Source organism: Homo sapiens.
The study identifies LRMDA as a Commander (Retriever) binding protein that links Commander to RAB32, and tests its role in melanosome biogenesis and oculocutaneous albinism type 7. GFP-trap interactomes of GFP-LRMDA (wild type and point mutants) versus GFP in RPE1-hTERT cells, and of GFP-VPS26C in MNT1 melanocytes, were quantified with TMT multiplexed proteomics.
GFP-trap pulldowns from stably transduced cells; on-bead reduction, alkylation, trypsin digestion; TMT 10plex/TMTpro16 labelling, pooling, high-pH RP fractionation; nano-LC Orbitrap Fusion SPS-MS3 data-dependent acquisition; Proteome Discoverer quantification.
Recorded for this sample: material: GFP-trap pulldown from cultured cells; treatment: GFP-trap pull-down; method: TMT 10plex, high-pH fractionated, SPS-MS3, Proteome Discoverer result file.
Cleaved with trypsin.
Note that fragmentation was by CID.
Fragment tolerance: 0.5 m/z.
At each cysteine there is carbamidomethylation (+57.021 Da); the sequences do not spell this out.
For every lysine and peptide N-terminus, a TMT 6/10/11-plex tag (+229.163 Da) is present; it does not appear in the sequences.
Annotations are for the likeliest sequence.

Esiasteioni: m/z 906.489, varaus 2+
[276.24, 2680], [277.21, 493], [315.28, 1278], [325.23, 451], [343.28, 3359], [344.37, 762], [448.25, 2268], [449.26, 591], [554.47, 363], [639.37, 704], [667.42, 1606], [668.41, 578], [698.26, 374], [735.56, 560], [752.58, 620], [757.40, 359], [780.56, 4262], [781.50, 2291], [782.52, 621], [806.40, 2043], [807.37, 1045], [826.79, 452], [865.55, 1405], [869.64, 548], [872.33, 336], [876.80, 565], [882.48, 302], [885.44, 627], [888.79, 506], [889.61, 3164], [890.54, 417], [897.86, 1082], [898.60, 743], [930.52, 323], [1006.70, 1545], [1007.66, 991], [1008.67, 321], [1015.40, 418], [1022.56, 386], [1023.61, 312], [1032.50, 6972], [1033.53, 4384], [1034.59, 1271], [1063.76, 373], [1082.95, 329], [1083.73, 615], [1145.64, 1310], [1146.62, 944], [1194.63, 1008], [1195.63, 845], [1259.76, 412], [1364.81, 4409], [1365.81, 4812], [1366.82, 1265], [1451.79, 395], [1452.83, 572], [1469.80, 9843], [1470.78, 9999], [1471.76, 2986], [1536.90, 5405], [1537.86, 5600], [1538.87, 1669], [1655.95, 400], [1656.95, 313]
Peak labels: 276.24 y(2) | 315.28 a(1) | 343.28 b(1) | 448.25 y(4) | 449.26 y(4) isotope | 554.47 b(3) | 639.37 a(4) | 667.42 b(4) | 668.41 b(4) isotope | 735.56 y(14)^2 | 752.58 a(5) | 780.56 b(5) | 781.50 b(5) isotope | 806.40 y(8) | 807.37 y(8) isotope | 897.86 p-H2O^2 | 1006.70 b(7) | 1007.66 b(7) isotope | 1015.40 y(10)-NH3 | 1032.50 y(10) | 1033.53 y(10) isotope | 1063.76 b(8) | 1145.64 y(11) | 1146.62 y(11) isotope | 1364.81 b(11) | 1451.79 y(14)-H2O | 1452.83 y(14)-NH3 | 1469.80 y(14) | 1470.78 y(14) isotope | 1536.90 b(13) | 1537.86 b(13) isotope
Proposed peptide: IPNLLPEGSVDGDTR
P(correct): 0.99
PTMs: only the fixed ones | Calculated mass: 1810.9628 Da | Explained intensity: 73%